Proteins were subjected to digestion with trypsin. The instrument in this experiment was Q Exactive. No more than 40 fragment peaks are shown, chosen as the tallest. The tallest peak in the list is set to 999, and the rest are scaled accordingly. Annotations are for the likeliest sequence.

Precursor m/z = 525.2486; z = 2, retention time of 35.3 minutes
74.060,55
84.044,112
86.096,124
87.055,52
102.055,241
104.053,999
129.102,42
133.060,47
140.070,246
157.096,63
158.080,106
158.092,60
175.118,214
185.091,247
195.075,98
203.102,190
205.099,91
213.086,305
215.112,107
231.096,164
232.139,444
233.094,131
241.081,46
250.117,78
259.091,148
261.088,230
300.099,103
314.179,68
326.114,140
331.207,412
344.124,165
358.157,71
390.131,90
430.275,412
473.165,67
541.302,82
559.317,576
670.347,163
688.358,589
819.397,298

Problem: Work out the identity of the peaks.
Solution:
  175.118 y1
  232.139 y2
  331.207 y3
  430.275 y4
  559.317 y5
  688.358 y6
  819.397 y7
  231.096 b2
  158.092 y1-NH3
  215.112 y2-NH3
  314.179 y3-NH3
  541.302 y5-H2O
  670.347 y6-H2O
  213.086 b2-H2O
  344.124 b3-H2O
  473.165 b4-H2O
  102.055 a1
  203.102 a2
  129.102 internal VG-CO
  157.096 internal VG
  205.099 internal TM-CO
  233.094 internal TM
  241.081 internal EE-H2O
  259.091 internal EE
  261.088 internal ME
  358.157 internal EEV
  390.131 internal MEE
  74.060 imm(T)
  84.044 imm(E-H2O)
  104.053 imm(M)

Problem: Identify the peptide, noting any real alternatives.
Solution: ETMEEVVGR
Confidence in the match: 99%

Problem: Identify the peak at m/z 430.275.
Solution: That peak, m/z 430.275, is y4: the last 4 residues (VVGR), charge 1+.

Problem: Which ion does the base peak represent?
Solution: What appears at m/z 104.053 is imm(M), namely the immonium ion of methionine.